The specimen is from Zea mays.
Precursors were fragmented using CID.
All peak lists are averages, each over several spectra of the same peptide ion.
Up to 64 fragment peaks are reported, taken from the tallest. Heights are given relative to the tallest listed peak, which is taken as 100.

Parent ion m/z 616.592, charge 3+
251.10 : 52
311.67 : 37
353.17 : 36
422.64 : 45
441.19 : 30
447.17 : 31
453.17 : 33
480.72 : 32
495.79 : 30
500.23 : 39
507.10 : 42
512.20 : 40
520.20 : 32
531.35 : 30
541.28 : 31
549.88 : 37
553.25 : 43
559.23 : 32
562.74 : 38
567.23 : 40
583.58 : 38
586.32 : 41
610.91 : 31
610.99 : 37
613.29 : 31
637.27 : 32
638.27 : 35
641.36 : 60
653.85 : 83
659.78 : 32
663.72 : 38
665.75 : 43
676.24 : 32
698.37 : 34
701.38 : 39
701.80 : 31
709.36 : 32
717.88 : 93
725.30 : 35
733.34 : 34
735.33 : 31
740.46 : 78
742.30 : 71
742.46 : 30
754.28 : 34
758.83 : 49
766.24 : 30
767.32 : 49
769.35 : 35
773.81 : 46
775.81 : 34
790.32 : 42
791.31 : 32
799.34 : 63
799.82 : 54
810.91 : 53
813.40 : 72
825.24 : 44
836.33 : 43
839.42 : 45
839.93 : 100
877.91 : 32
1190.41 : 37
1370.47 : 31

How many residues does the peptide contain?
15 residues in total.

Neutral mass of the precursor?
That works out to 1846.754 Da: (m/z − 1.00728) × 3.

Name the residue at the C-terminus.
Residue: lysine (K).

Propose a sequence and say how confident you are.
SYNFDNM[Oxidation]M[Oxidation]DGFYIAK
Confidence: confident, 99%

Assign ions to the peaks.
b2 at 251.10, y8++ at 480.72, b4 at 512.20, precursor-NH3+++ at 610.91, y5 at 641.36, y11-H2O++ at 659.78, y6 at 698.37, y12++ at 742.30, y13-CH4SO++ at 767.32, y13-H2O++ at 790.32, y13++ at 799.34, y7 at 813.40

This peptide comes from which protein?
Ribulose bisphosphate carboxylase/oxygenase activase, chloroplastic (RCA1, Q9ZT00), residues 117 to 131.

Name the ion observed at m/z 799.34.
The peak at m/z 799.34 belongs to y13++, i.e. the last 13 residues (NFDNMMDGFYIAK), charge 2+.

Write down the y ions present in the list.
y5, y6, y7, y8, y12 and y13.